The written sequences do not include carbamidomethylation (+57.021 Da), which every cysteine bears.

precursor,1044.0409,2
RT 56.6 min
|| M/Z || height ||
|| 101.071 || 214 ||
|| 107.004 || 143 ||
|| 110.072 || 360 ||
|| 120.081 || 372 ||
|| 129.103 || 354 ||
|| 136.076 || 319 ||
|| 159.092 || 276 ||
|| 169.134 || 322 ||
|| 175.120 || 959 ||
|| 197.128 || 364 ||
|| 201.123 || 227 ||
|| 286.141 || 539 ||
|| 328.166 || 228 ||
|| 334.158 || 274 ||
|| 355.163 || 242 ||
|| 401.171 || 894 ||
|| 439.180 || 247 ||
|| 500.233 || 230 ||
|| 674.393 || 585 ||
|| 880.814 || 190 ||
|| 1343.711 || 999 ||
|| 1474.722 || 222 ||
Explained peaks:
175.120 → y1 +R
674.393 → y6
1343.711 → y12
286.141 → b3 +DGL
401.171 → b4 +D
500.233 → b5 +V
169.134 → PV-CO internal
197.128 → PV internal
Best candidate: DGLDVLMPVMINDASLLDR
Assignment confidence: 0.90
Competing matches: none found
PTMs: none | Elemental formula: C89H151N23O30S2 | Monoisotopic mass: 2086.0439 Da | Precursor mass error: +11.2 ppm | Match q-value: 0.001 | Order not shown by the fragments: D1-L3, L6-M7, P8-D13, A14-D18

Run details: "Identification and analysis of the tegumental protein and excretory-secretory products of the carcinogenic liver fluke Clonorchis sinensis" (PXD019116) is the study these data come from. Species listed for the study: Rattus norvegicus and Clonorchis sinensis. The sample: time: adult stage. Cleavage enzyme: trypsin. The instrument used was LTQ Orbitrap Elite.